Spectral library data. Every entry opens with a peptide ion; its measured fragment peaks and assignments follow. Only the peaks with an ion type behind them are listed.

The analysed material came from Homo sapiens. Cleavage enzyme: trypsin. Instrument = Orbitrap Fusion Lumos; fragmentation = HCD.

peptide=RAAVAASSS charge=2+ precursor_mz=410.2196
175.071	42	y_2-H2O
193.082	40	y_2
398.252	41	b_4
441.295	18	a_5
469.290	100	b_5
512.333	56	a_6
540.327	96	b_6
599.365	50	a_7
609.349	78	b_7-H2O
627.359	70	b_7
686.397	25	a_8
714.391	16	b_8
Confidence: high

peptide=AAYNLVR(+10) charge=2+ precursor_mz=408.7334
115.086	25	a_2
136.075	85	imm(Y)
143.081	15	b_2
185.127	29	y_1
278.114	17	internal YN
284.196	14	y_2
391.198	7	internal YNL
397.280	26	y_3
494.297	17	y_4-NH3
511.324	78	y_4
657.361	5	y_5-NH3
674.387	100	y_5
745.424	23	y_6
Confidence: high

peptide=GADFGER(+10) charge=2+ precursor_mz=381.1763
120.080	100	imm(F)
185.127	19	y_1
187.071	2	internal AD
216.098	2	a_3
244.093	2	b_3
296.155	3	y_2-H2O
314.170	4	y_2
371.192	28	y_3
Confidence: fairly high

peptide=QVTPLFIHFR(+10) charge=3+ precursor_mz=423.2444
110.071	11	imm(H)
120.081	42	imm(F)
171.113	10	internal TP-CO
183.113	43	internal VT-H2O
183.149	34	internal PL-CO
185.127	22	y_1
199.108	6	internal TP
200.140	18	a_2
201.123	7	internal VT
210.124	9	b_2-H2O
211.144	23	internal PL
233.165	13	internal LF-CO
235.131	20	y_3²⁺
261.160	6	internal LF
291.674	9	y_4²⁺
311.172	26	b_3-H2O
312.157	9	b_3-NH3
313.854	22	y_7³⁺
332.196	29	y_2
358.213	10	internal PLF
365.207	12	y_5²⁺
469.256	76	y_3
470.273	32	y_7²⁺
521.309	30	b_5-H2O
582.341	62	y_4
668.376	13	b_6-H2O
729.409	100	y_5
842.494	43	y_6
939.547	9	y_7
Confidence: high